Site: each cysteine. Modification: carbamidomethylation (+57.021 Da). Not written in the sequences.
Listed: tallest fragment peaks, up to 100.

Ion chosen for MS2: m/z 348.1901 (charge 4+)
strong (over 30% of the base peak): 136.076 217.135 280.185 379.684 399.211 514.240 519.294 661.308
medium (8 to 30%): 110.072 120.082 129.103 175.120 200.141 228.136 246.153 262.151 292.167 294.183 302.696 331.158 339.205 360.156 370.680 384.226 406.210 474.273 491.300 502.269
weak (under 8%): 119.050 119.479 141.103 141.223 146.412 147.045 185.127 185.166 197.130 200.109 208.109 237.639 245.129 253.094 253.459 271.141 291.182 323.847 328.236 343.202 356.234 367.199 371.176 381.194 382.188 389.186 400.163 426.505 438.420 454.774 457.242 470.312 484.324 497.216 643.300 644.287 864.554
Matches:
1. YKNILPFDHSR | 99%
PTMs: none | Chemical formula: C64H96N18O17 | Theoretical neutral mass: 1388.7201 Da | Precursor error: +8.0 ppm | Intensity explained: 69% | Bonds covered: 9 of 10 | From protein: Tyrosine-protein phosphatase non-receptor type 6 (PTPN6, P29350) | Neutral mass: 1388.731 Da | Residues whose order the peaks leave open: Y1-K2
Interpreted peaks: y1 175.120, y2 262.151, y3 399.211, y3^2 200.109, y4 514.240, y5 661.308, y5^2 331.158, y6^2 379.684, y6^3 253.459, b2 292.167, b3 406.210, b4 519.294, y2-17 245.129, y3-17 382.188, y4-17 497.216, y5-18 643.300, y5-17 644.287, y6-18^2 370.680, b3-17 389.186, b4-17 502.269, a4 491.300, NI-28 internal 200.141, NI internal 228.136, DH internal 253.094, KNI internal 356.234, PFD internal 360.156, FDH internal 400.163, immonium H 110.072, immonium F 120.082, immonium Y 136.076

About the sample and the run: This one is from Homo sapiens. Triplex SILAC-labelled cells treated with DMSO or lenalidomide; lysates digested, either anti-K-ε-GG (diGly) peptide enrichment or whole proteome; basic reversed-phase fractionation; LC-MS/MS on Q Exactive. The sample: extract: whole proteome; method: triplex SILAC (light/medium/heavy), basic reversed-phase fractionation, Q Exactive; silac mix: light DMSO, medium lenalidomide 1 uM, heavy lenalidomide 10 uM; fraction: 15. Protein cleavage by trypsin. Spectra were acquired by HCD fragmentation.